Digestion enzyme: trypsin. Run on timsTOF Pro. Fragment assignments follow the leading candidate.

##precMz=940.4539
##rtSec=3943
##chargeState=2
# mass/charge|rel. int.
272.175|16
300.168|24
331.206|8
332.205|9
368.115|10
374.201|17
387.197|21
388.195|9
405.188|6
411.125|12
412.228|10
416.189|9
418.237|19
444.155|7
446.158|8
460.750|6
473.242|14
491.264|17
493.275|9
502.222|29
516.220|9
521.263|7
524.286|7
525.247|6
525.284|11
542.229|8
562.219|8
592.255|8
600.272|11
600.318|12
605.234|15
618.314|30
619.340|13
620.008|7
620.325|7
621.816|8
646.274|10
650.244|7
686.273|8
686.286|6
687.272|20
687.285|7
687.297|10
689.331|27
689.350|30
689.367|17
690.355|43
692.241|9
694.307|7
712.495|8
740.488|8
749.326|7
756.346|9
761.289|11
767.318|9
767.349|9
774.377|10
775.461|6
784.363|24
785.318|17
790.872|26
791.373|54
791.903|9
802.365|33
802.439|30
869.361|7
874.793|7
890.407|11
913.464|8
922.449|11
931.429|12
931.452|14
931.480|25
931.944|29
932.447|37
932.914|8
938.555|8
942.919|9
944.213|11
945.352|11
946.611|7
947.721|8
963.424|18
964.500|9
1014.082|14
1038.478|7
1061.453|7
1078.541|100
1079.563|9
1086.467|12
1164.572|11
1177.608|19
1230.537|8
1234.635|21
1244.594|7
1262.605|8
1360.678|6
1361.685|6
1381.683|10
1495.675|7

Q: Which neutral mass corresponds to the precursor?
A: 1878.893 Da [(m/z − 1.00728) × 2].

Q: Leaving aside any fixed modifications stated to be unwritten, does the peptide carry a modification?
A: No modifications to list.

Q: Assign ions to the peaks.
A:
  331.21 y3
  418.24 y4
  618.31 y6
  689.35 y7
  802.44 y8
  931.48 y9
  1078.54 y10
  1177.61 y11
  1234.64 y12
  790.87 y16²⁺
  300.17 b2
  387.20 b3
  502.22 b4
  646.27 b6
  802.37 b8
  1262.61 b12
  913.46 y9-H2O
  1360.68 y14-H2O
  784.36 b8-H2O
  931.43 b9-H2O
  1244.59 b12-H2O
  272.18 a2
  931.45 prec-H2O²⁺
  931.94 prec-NH3²⁺
  932.45 prec-NH3²⁺+i
  1361.69 y14-H2O+i

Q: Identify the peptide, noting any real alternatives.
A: WLSDGSGVFEIAEASGVR [very strong, 99%]

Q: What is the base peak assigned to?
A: What appears at m/z 1078.541 is y10, namely the last 10 residues (FEIAEASGVR), charge 1+.

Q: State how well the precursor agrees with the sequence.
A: Error -9.5 ppm vs. calculated m/z 940.4629.